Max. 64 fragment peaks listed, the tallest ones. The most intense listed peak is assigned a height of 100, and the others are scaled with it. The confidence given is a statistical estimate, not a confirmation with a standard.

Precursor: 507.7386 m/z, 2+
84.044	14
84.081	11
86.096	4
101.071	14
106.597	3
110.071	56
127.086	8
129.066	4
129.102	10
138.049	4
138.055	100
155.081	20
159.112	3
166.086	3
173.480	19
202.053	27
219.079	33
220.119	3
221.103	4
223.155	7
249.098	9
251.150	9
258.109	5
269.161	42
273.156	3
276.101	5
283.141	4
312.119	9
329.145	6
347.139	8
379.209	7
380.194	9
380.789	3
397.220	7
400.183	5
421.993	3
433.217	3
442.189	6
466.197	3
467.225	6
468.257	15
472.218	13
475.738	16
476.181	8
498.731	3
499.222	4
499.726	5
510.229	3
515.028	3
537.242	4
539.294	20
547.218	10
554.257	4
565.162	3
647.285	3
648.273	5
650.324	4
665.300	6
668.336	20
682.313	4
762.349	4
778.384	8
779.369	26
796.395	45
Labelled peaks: 269.16 (y2 +HL), 397.22 (y3 +Q), 468.26 (y4 +A), 539.29 (y5 +A), 668.34 (y6 +E), 796.40 (y7 +Q), 472.22 (y8^2+ +M[+15.9949]), 219.08 (b2 +AM[+15.9949]), 347.14 (b3 +Q), 476.18 (b4 +E), 547.22 (b5 +A), 442.19 (b8^2+ +AQH), 251.15 (y2-H2O), 379.21 (y3-H2O), 380.19 (y3-NH3), 650.32 (y6-H2O), 778.38 (y7-H2O), 779.37 (y7-NH3), 155.08 (b2-CH4SO), 283.14 (b3-CH4SO), 554.26 (b6-CH4SO), 682.31 (b7-CH4SO), 475.74 (p-CH4SO^2+), 498.73 (p-H2O^2+), 499.22 (p-NH3^2+), 258.11 (QE internal), 276.10 (M[+15.9949]Q internal), 329.15 (QEA internal), 400.18 (QEAA internal), 84.04 (imm E-H2O), 86.10 (imm L/I), 101.07 (imm Q), 110.07 (imm H), 499.73 (p-NH3^2+ iso1)
Best candidate: AM[+15.9949]QEAAQHL
Certainty: 99%
Modifications: oxidation on M2
Elemental formula: C41H67N13O15S
Theoretical neutral mass: 1013.4600 Da
Precursor error: +2.6 ppm
Protein match: tRNA pseudouridine synthase-like 1 (PUSL1, Q8N0Z8)
Residues: 164-172
Organism: Homo sapiens
Precursor neutral mass: 1013.463 Da
Order not shown by the fragments: none

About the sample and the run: The specimen is from Homo sapiens. Conditions of this sample: run type: fraction series; strain: SK-N-MC expressing HLA-A*02:01; material: cells; health: Ewing sarcoma; treatment: interferon gamma; dose: 100 IU/mL; time: 24 h; extract: HLA class I peptides (bb7.2 immunoprecipitation); fraction: 2. No protease was used to prepare these peptides. MS2 spectra: HCD, acquired on Orbitrap Fusion.